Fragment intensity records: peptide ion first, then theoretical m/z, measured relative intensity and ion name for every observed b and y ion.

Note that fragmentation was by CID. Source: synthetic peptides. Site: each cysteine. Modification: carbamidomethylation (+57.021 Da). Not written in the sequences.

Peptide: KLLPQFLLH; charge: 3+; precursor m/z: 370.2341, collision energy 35
156.08 Th, 5 [y1]
191.63 Th, 3 [y3^2]
242.19 Th, 3 [b2]
265.16 Th, 15 [y4^2]
269.16 Th, 9 [y2]
290.69 Th, 82 [b5^2]
329.19 Th, 1 [y5^2]
355.27 Th, 38 [b3]
364.23 Th, 13 [b6^2]
377.72 Th, 15 [y6^2]
382.24 Th, 39 [y3]
420.77 Th, 7 [b7^2]
434.26 Th, 4 [y7^2]
452.32 Th, 7 [b4]
477.31 Th, 1 [b8^2]
529.31 Th, 100 [y4]
580.38 Th, 24 [b5]
657.37 Th, 1 [y5]
727.45 Th, 2 [b6]
754.42 Th, 1 [y6]

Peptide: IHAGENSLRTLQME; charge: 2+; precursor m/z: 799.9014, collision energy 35
251.15 Th, 15 [b2]
279.10 Th, 3 [y2]
322.19 Th, 8 [b3]
355.17 Th, 1 [b7^2]
379.21 Th, 3 [b4]
407.16 Th, 5 [y3]
445.74 Th, 1 [y7^2]
489.26 Th, 2 [y8^2]
508.25 Th, 6 [b5]
520.24 Th, 3 [y4]
540.28 Th, 4 [b10^2]
546.28 Th, 1 [y9^2]
596.83 Th, 9 [b11^2]
610.80 Th, 4 [y10^2]
621.29 Th, 4 [y5]
622.29 Th, 8 [b6]
639.31 Th, 2 [y11^2]
660.85 Th, 100 [b12^2]
674.83 Th, 4 [y12^2]
709.33 Th, 8 [b7]
726.37 Th, 84 [b13^2]
743.36 Th, 44 [y13^2]
777.39 Th, 23 [y6]
822.41 Th, 5 [b8]
890.48 Th, 5 [y7]
977.51 Th, 8 [y8]
978.51 Th, 12 [b9]
1079.56 Th, 6 [b10]
1091.55 Th, 14 [y9]
1192.64 Th, 23 [b11]
1220.59 Th, 4 [y10]
1277.62 Th, 22 [y11]
1320.70 Th, 6 [b12]
1348.65 Th, 59 [y12]
1451.74 Th, 3 [b13]
1485.71 Th, 1 [y13]

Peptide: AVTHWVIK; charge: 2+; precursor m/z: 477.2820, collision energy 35
147.11 Th, 5 [y1]
171.11 Th, 8 [b2]
260.20 Th, 8 [y2]
272.16 Th, 4 [b3]
273.18 Th, 1 [y4^2]
341.71 Th, 5 [y5^2]
347.69 Th, 1 [b6^2]
359.27 Th, 4 [y3]
392.23 Th, 100 [y6^2]
409.22 Th, 4 [b4]
441.76 Th, 12 [y7^2]
545.34 Th, 15 [y4]
595.30 Th, 5 [b5]
682.40 Th, 22 [y5]
694.37 Th, 14 [b6]
783.45 Th, 57 [y6]
807.45 Th, 24 [b7]
882.52 Th, 1 [y7]

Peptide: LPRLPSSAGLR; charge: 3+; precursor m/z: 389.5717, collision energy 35
144.61 Th, 1 [y2^2]
173.12 Th, 1 [y3^2]
175.12 Th, 2 [y1]
184.13 Th, 1 [b3^2]
208.63 Th, 2 [y4^2]
211.14 Th, 2 [b2]
240.67 Th, 1 [b4^2]
252.15 Th, 5 [y5^2]
288.20 Th, 4 [y2]
289.19 Th, 8 [b5^2]
332.71 Th, 16 [b6^2]
344.19 Th, 4 [y7^2]
345.22 Th, 28 [y3]
367.25 Th, 11 [b3]
376.23 Th, 5 [b7^2]
400.73 Th, 1 [y8^2]
411.75 Th, 10 [b8^2]
416.26 Th, 14 [y4]
440.26 Th, 1 [b9^2]
478.79 Th, 12 [y9^2]
480.33 Th, 7 [b4]
496.80 Th, 1 [b10^2]
503.29 Th, 14 [y5]
527.31 Th, 100 [y10^2]
577.38 Th, 1 [b5]
590.33 Th, 4 [y6]
664.41 Th, 3 [b6]
687.38 Th, 1 [y7]
751.45 Th, 2 [b7]
800.46 Th, 1 [y8]
822.48 Th, 1 [b8]
879.50 Th, 1 [b9]

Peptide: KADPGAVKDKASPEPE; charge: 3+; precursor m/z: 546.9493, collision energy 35
200.14 Th, 1 [b2]
235.12 Th, 1 [b5^2]
245.11 Th, 44 [y2]
315.17 Th, 18 [b3]
320.18 Th, 1 [b7^2]
374.16 Th, 1 [y3]
379.19 Th, 1 [y7^2]
384.22 Th, 1 [b8^2]
412.22 Th, 1 [b4]
436.70 Th, 1 [y8^2]
441.74 Th, 1 [b9^2]
469.24 Th, 1 [b5]
471.21 Th, 3 [y4]
500.75 Th, 3 [y9^2]
505.79 Th, 3 [b10^2]
540.28 Th, 4 [b6]
541.30 Th, 5 [b11^2]
550.29 Th, 1 [y10^2]
558.24 Th, 2 [y5]
584.82 Th, 4 [b12^2]
585.80 Th, 2 [y11^2]
614.31 Th, 1 [y12^2]
629.28 Th, 1 [y6]
633.35 Th, 3 [b13^2]
639.35 Th, 4 [b7]
662.84 Th, 28 [y13^2]
697.87 Th, 100 [b14^2]
720.35 Th, 3 [y14^2]
746.39 Th, 6 [b15^2]
755.87 Th, 16 [y15^2]
757.37 Th, 2 [y7]
767.44 Th, 1 [b8]
872.40 Th, 4 [y8]
882.47 Th, 1 [b9]
1000.49 Th, 1 [y9]
1010.56 Th, 1 [b10]
1081.60 Th, 11 [b11]
1099.56 Th, 1 [y10]
1168.63 Th, 1 [b12]
1170.60 Th, 1 [y11]
1324.67 Th, 1 [y13]